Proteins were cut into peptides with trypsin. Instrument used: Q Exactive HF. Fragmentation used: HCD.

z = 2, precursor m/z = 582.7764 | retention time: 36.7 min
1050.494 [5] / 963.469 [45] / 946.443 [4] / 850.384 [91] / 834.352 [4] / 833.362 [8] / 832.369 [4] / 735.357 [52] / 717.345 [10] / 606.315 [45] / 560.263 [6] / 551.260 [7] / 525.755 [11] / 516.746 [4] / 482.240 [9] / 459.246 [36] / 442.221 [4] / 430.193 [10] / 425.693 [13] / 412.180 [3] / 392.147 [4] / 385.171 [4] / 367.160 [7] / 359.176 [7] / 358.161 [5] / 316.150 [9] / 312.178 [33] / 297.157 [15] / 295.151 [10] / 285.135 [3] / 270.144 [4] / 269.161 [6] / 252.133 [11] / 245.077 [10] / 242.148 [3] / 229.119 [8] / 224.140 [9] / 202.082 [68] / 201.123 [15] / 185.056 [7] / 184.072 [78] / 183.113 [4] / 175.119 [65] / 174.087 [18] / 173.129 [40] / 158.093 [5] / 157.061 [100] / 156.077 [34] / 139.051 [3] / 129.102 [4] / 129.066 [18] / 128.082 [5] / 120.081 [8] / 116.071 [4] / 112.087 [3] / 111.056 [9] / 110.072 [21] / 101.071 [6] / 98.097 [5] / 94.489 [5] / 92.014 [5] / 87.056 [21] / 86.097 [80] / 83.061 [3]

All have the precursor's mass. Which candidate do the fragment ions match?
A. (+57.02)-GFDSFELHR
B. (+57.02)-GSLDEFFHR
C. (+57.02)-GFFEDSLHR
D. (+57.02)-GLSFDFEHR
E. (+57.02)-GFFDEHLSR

Choice B ((+57.02)-GSLDEFFHR).

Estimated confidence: 90%
Interpreted peaks:
86.10	imm. L/I
87.06	a1
110.07	imm. H
112.09	imm. R-NH3
120.08	imm. F
158.09	y1-NH3
173.13	internal SL-CO
174.09	a2
175.12	y1
183.11	internal SL-H2O
184.07	b2-H2O
201.12	internal SL
202.08	b2
229.12	internal LD
245.08	internal DE
285.14	internal FH
295.15	y2-NH3
297.16	b3-H2O
312.18	y2
316.15	internal SLD
358.16	internal LDE
359.18	y5-H2O 2+
392.15	internal DEF
412.18	b4-H2O
425.69	y6 2+
430.19	b4
442.22	y3-NH3
459.25	y3
482.24	y7 2+
516.75	y8-H2O 2+
525.76	y8 2+
606.32	y4
717.35	y5-H2O
735.36	y5
832.37	y6-H2O
833.36	y6-NH3
850.38	y6
946.44	y7-NH3
963.47	y7
1050.49	y8